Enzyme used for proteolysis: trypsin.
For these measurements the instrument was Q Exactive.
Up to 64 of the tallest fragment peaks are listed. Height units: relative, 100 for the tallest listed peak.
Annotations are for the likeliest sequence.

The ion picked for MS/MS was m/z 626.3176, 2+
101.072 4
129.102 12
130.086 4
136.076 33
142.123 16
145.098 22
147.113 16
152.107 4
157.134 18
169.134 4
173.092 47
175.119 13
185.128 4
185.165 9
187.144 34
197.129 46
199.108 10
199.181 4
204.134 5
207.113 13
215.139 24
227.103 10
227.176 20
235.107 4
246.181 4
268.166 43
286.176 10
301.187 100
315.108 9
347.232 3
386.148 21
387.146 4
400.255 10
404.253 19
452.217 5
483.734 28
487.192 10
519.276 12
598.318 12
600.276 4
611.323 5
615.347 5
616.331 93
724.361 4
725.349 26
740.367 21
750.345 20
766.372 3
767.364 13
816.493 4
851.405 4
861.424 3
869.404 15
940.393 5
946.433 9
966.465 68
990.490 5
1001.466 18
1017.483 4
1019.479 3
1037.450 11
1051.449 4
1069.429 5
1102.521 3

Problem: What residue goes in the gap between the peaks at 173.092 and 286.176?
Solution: The spacing comes out at 113.084. That corresponds to leucine or isoleucine (L/I), residue mass 113.084.

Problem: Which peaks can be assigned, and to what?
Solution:
175.12,y1
611.32,y5
740.37,y6
869.40,y7
966.47,y8
483.73,y8(2+)
173.09,b2
286.18,b3
851.41,y7-H2O
268.17,b3-H2O
145.10,a2

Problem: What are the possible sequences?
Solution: TALPEEEAVHR - 99%

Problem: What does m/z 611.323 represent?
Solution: m/z 611.323 is labelled y5, which refers to the last 5 residues (EAVHR), charge 1+.

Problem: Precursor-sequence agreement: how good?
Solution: Theoretical m/z = 626.3200, thus error = -3.9 ppm.